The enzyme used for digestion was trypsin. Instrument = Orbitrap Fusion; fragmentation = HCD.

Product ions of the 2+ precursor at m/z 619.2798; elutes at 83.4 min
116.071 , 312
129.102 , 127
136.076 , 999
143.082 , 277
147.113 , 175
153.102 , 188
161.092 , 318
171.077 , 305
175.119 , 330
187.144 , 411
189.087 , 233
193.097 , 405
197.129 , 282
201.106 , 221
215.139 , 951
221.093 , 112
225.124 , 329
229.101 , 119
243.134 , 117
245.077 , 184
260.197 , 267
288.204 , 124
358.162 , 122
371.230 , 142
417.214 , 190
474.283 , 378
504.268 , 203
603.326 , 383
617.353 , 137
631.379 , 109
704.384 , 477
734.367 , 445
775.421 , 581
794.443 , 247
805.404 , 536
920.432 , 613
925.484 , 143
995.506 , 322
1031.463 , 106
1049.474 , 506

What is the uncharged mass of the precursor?
1236.545 Da = 2 × (m/z − 1.00728).

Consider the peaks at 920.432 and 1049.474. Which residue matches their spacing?
Gap 129.042: glutamate (E), residue mass 129.043.

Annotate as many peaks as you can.
a2 = 161.092, b2-H2O = 171.077, y1 = 175.119, b2 = 189.087, y2 = 288.204, y3 = 474.283, y4 = 603.326, y5 = 734.367, y6 = 805.404, y7 = 920.432, y8-H2O = 1031.463, y8 = 1049.474

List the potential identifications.
STEDAMEWIR (99%)

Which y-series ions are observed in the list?
y1, y2, y3, y4, y5, y6, y7 and y8.

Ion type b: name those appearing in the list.
b2.